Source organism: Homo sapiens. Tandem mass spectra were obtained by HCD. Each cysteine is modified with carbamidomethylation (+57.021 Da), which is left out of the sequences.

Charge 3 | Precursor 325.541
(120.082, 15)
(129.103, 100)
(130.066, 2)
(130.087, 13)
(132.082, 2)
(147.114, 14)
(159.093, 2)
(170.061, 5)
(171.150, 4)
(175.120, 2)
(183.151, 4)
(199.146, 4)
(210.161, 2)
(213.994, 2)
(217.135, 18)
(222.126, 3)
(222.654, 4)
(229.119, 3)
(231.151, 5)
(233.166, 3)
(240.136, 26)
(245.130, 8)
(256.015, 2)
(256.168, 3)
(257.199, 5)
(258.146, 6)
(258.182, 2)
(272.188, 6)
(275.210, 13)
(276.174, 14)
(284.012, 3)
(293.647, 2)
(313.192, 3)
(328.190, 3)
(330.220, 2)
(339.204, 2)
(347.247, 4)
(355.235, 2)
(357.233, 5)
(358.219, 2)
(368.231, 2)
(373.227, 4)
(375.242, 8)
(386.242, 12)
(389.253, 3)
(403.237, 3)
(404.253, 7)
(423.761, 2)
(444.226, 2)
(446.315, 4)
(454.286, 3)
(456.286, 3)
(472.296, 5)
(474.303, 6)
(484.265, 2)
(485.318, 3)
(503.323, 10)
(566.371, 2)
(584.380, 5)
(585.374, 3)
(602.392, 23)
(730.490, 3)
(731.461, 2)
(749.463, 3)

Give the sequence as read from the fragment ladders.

Neutral mass 973.601 Da (precursor m/z 325.541, 3+).

The y ions, taken from the C-terminus, build up from water plus a proton (19.018):
y1 147.114: +128.096 = K
y2 275.210: +128.096 = K
y3 404.253: +129.043 = E
y4 503.323: +99.070 = V
y5 602.392: +99.069 = V
y6 730.490: +128.098 = K
Subtract the last y ion from the whole peptide (MH+): 244.12 = perhaps F + P, or L/I + M (order unknown)

b series | from N-terminus | start H+ (1.007):
b2 245.130: +244.123 = perhaps F + P, or L/I + M (order unknown)
b3 373.227: +128.097 = K
b4 472.296: +99.069 = V

Combined: {244.123}KVVEKK. These steps give only the mass of each gap.

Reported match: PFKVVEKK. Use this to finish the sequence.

PF accounts for the 244.123 gap (calc. 244.121).
Whole peptide: calculated 973.596 Da, measured 973.601.

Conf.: secure, 99%
What each peak is:
147.114: y1
275.210: y2
404.253: y3
503.323: y4
602.392: y5
730.490: y6
245.130: b2
373.227: b3
472.296: b4
129.103: y1-18
130.087: y1-17
257.199: y2-18
258.182: y2-17
386.242: y3-18
584.380: y5-18
357.233: y6-17^2
454.286: b4-18
217.135: a2
328.190: int(VVE)
375.242: int(FKV)
456.286: int(KVVE)
120.082: immonium F